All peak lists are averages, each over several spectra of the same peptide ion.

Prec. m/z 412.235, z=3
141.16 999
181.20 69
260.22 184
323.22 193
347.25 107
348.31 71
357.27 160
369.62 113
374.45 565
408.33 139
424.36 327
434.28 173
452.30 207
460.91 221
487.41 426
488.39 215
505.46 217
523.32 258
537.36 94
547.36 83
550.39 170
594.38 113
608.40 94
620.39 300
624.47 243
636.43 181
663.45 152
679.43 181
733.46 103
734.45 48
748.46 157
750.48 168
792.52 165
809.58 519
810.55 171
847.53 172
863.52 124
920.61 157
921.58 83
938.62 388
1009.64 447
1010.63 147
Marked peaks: {"y3": 374.45, "y8": 809.58, "y10": 1009.64, "y4": 487.41, "y9": 938.62, "b6-NH3": 523.32, "y5": 624.47, "y9-H2O++": 460.91, "y10++": 505.46, "y2": 260.22, "y8 M+1": 810.55, "y8-NH3": 792.52, "y3-NH3": 357.27, "b8": 748.46, "y9-H2O": 920.61, "y10 M+1": 1010.63, "b4-H2O": 408.33, "b7-NH3": 594.38, "y9-H2O M+1": 921.58}
Leading candidate: KPAEGGAHINLK
Estimated confidence: high, 99%
PTMs: none | Monoisotopic mass: 1233.6830 Da | Share of listed intensity explained: 52% | Order not fixed by the main ion series: K1-P2, G5-A7, L11-K12

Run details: Species sampled: Zea mays. Acquired with HCD fragmentation. Low-resolution MS/MS; allow 0.5 m/z on fragment masses.